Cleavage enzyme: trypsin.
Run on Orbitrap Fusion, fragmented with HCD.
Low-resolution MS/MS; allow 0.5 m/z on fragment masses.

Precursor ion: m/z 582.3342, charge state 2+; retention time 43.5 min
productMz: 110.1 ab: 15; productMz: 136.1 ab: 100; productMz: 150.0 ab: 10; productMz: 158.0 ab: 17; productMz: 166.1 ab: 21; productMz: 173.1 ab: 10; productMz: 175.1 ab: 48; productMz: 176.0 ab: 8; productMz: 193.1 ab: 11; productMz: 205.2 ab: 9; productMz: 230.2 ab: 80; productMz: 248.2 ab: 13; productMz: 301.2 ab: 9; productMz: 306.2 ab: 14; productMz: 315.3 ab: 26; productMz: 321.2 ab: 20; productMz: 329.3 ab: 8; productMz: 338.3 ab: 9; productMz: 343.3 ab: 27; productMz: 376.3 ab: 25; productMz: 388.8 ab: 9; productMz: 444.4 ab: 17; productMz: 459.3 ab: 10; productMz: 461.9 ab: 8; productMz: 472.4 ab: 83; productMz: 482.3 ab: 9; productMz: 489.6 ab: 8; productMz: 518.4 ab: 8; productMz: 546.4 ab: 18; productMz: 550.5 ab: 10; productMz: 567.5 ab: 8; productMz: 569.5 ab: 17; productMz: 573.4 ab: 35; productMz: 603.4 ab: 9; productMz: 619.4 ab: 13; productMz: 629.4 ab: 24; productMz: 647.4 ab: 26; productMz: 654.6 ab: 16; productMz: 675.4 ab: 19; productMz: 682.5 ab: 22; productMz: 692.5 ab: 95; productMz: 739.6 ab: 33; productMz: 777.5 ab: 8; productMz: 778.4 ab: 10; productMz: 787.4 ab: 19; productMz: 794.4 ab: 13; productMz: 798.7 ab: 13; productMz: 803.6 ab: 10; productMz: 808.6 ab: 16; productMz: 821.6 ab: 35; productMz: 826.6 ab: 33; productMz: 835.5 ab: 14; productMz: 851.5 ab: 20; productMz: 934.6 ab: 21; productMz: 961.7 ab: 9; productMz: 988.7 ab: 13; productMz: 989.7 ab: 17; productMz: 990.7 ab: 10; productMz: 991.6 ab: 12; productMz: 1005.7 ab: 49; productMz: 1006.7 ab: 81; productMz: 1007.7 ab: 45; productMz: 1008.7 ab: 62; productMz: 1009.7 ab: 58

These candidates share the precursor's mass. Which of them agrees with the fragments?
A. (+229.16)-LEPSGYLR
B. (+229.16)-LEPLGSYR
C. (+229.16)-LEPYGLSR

It is B, (+229.16)-LEPLGSYR. Tally of matched b and y ions: 7 for A, 12 for B and 7 for C.

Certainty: high, 99%
Interpreted peaks:
  175.1 y1
  338.3 y2
  482.3 y4
  692.5 y6
  821.6 y7
  343.3 b1
  472.4 b2
  569.5 b3
  682.5 b4
  739.6 b5
  826.6 b6
  989.7 b7
  808.6 b6-H2O
  315.3 a1
  444.4 a2
  654.6 a4
  573.4 p-H2O(2+)
  136.1 imm(Y)
  990.7 b7 isotope